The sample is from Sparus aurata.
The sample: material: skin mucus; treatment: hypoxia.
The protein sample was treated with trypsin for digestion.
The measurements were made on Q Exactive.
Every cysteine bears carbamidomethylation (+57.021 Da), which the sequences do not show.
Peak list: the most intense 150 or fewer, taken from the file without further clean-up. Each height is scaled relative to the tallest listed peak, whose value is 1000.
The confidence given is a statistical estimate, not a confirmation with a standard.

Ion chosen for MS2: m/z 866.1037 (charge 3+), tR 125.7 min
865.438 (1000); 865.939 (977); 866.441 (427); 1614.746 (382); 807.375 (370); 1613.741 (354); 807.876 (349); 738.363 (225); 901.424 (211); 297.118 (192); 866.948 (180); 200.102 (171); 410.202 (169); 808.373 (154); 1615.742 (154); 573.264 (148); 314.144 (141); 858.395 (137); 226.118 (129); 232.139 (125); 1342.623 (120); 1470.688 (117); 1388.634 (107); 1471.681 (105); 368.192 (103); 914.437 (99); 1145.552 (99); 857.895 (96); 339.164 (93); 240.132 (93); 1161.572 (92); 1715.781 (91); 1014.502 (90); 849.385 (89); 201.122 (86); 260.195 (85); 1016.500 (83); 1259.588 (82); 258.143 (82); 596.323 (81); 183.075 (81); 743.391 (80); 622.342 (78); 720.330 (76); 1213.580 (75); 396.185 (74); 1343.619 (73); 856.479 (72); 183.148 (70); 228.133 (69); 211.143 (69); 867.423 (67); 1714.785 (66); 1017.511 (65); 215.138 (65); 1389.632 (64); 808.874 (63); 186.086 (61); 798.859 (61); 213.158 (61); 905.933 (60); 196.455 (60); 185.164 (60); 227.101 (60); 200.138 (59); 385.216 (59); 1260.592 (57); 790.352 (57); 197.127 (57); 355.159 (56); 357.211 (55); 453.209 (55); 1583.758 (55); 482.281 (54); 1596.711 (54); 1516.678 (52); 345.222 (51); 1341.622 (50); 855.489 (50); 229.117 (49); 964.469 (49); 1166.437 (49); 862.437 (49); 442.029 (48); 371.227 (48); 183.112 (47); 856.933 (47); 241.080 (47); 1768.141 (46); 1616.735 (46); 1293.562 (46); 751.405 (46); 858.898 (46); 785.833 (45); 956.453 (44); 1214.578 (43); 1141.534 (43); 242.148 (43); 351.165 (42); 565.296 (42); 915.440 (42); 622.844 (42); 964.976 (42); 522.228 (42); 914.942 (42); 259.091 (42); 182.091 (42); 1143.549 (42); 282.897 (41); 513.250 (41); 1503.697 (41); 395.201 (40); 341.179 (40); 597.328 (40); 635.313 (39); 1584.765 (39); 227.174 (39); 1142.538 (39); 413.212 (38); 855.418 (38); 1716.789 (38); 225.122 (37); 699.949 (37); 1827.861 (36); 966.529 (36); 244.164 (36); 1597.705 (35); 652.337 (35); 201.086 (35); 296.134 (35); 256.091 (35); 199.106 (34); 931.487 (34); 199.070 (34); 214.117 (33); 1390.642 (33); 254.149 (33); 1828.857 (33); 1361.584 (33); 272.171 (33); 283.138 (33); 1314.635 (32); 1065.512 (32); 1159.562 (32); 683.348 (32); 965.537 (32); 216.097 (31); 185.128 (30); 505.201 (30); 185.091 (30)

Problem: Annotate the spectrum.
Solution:
y2 +GR	232.139
y3 +L	345.222
y4 +H	482.281
y5 +N	596.323
y6 +F	743.391
y7 +L	856.479
y8 +C	1016.500
y9 +E	1145.552
y10 +N	1259.588
y11 +E	1388.634
y12 +Q	1516.678
y13 +P	1613.741
y13 2+	807.375
y14 +T	1714.785
y14 2+	857.895
y15 +L	1827.861
y15 2+	914.437
b2 +QA	200.102
b3 +N	314.144
b4 +V	413.212
y13-NH3	1596.711
y13-NH3 2+	798.859
y14-NH3 2+	849.385
y15-NH3 2+	905.933
b2-H2O	182.091
b2-NH3	183.075
b3-H2O	296.134
b3-NH3	297.118
b4-H2O	395.201
b4-NH3	396.185
b5-NH3	453.209
b7-H2O	652.337
b8-H2O	751.405
b10-H2O	965.537
b10-NH3	966.529
a4	385.216
internal GSL-H2O	240.132
internal GSL	258.143
internal PQE	355.159
internal VGSL	357.211
y5 13C	597.328
y13 2+ 13C	807.876
y13 2+ 13C2	808.373
y13 2+ 13C3	808.874
y14 2+ 13C	858.395
y14 2+ 13C2	858.898
y15 2+ 13C	914.942
y15 2+ 13C2	915.440
y8 13C	1017.511
y10 13C	1260.592
y11 13C	1389.632
y11 13C2	1390.642
y13-NH3 13C	1597.705
y13 13C	1614.746
y13 13C2	1615.742
y13 13C3	1616.735
y14 13C	1715.781
y14 13C2	1716.789
y15 13C	1828.857

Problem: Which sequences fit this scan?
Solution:
* QANVGSLVLTPQENECLFNHLGR (0.99)